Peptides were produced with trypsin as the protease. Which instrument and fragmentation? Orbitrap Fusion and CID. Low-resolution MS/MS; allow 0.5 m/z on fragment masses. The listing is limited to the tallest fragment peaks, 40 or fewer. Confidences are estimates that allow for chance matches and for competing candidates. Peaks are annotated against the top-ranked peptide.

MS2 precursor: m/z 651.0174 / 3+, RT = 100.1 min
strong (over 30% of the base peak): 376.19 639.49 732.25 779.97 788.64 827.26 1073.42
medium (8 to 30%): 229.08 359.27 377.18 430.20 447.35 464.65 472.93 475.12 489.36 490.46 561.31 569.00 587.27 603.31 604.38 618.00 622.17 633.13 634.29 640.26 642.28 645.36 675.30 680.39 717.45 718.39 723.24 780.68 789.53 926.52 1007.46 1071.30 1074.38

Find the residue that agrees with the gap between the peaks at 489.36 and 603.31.
A difference of 113.95 is observed; it matches asparagine (N), residue mass 114.04.

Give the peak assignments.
{"y1 +K[+229.1629]": 376.19, "y2 +I": 489.36, "y3 +N": 603.31, "y4 +N": 717.45, "y6 2+ +NL": 472.93, "y8 2+ +EV": 587.27, "b4": 430.20, "b6 +HL": 680.39, "b9 +VEV": 1007.46, "b10 2+ +N": 561.31, "b11 2+ +L": 618.00, "b12 2+ +N": 675.30, "b13 2+ +N": 732.25, "b14 2+ +I": 788.64, "y6-H2O": 926.52, "y1-NH3 or y4 2+": 359.27, "precursor-H2O 3+": 645.36, "y1 M+1": 377.18}

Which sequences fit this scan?
ENDAHLVEVNLNNIK[+229.1629]
Posterior probability: 99%

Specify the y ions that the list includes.
y1, y2, y3, y4, y6 and y8.

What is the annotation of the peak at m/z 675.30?
The peak at m/z 675.30 is the ion b12 2+, which here means the first 12 residues (ENDAHLVEVNLN), charge 2+.

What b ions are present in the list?
b4, b6, b9, b10, b11, b12, b13 and b14.